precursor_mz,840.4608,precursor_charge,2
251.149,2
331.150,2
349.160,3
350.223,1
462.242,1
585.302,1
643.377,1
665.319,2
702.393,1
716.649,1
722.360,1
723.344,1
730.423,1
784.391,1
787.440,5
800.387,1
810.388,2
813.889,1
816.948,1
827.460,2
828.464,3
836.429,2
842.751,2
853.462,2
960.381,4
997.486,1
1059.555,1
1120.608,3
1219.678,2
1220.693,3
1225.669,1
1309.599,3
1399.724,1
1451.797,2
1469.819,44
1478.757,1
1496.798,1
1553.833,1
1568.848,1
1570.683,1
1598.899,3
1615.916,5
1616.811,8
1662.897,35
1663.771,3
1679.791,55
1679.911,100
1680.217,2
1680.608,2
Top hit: QM(ox)ITIHLPSPVTAQK
Confidence in the match: about even, 60%
Close rivals: anything else, about even, 40%
Peak annotations:
  585.302 b5-H2O
  643.377 y6
  722.360 b6-H2O
  723.344 b6-NH3
  730.423 y7
  827.460 y8
  836.429 b7-NH3
  853.462 b7
  1469.819 b14-CH4SO
  1679.911 precursor

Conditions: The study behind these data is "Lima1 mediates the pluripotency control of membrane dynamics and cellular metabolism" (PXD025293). Derived from Mus musculus. Proteolysis: trypsin. Source instrument: timsTOF Pro. Fragment peaks have been charge-reduced to 1+ wherever their charge could be determined.